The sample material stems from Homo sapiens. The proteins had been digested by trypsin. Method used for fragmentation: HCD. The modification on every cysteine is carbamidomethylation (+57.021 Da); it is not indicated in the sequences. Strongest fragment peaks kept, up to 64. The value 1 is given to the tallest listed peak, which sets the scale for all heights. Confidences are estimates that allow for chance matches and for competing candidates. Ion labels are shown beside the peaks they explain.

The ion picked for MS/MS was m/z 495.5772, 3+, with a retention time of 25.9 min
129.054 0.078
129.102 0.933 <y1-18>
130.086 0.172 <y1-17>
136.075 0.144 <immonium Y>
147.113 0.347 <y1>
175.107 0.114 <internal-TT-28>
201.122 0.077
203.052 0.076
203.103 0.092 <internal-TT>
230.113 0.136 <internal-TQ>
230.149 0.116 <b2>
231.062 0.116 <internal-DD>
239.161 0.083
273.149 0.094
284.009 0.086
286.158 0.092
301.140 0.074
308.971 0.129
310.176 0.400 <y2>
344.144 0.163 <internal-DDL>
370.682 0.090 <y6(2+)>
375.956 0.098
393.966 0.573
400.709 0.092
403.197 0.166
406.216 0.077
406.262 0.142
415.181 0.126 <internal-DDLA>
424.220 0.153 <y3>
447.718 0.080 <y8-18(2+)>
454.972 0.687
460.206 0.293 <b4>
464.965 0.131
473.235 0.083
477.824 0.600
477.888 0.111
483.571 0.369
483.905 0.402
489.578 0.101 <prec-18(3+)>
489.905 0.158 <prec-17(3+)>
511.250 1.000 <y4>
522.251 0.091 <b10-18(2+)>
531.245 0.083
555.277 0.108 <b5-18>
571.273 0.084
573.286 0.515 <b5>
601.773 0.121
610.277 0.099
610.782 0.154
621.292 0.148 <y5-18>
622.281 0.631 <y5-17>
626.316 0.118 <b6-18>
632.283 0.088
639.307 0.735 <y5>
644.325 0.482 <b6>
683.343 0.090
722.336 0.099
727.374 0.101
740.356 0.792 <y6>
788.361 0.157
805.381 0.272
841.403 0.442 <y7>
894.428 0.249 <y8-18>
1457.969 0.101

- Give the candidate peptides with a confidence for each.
  TKDDLATTQSNYK
Estimated probability: 99%
Close rivals: n/a